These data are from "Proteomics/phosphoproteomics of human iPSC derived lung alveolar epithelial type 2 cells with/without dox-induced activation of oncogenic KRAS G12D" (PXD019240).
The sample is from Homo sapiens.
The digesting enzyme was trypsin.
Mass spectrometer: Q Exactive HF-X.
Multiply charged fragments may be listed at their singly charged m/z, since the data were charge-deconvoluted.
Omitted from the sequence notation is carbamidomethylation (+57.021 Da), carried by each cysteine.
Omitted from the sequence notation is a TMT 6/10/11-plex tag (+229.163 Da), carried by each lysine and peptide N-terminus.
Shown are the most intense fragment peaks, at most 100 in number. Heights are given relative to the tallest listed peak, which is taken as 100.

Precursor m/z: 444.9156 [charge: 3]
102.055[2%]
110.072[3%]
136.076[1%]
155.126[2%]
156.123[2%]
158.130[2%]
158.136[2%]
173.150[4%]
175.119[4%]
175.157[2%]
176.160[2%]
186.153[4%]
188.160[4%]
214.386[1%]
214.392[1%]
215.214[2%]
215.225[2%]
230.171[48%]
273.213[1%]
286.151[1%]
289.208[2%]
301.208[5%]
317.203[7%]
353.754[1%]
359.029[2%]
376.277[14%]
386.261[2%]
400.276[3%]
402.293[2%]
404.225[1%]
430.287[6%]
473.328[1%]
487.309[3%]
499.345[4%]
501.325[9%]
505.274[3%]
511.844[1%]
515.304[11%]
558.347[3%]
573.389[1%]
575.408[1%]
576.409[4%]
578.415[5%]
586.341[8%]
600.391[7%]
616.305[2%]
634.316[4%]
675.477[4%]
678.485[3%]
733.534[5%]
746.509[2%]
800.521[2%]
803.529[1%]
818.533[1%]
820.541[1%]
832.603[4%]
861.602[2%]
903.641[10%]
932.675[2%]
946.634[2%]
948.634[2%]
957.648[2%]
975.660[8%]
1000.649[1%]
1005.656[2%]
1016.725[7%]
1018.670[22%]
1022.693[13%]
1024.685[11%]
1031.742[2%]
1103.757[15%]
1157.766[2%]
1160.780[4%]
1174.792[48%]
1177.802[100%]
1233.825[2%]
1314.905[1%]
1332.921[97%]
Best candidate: VGEAIETTQR, probability 0.90
Mods: only the fixed ones; Calculated mass: 1331.7248 Da; Precursor mass error: +0.1 ppm; Explained intensity: 16%; Bonds covered: 7 of 9; Protein: Ran-binding protein 10 (RANBP10, Q6VN20); Position in protein: 307-316; Precursor neutral mass: 1331.725 Da; Stretches of unproven order: V1-G2, T8-Q9
Marked peaks: 102.055 -> imm(E); 175.119 -> y1; 230.171 -> intact tag; 286.151 -> y2-NH3; 386.261 -> b2; 404.225 -> y3; 487.309 -> a3; 505.274 -> y4; 515.304 -> b3; 558.347 -> a4; 586.341 -> b4; 616.305 -> y5-H2O; 634.316 -> y5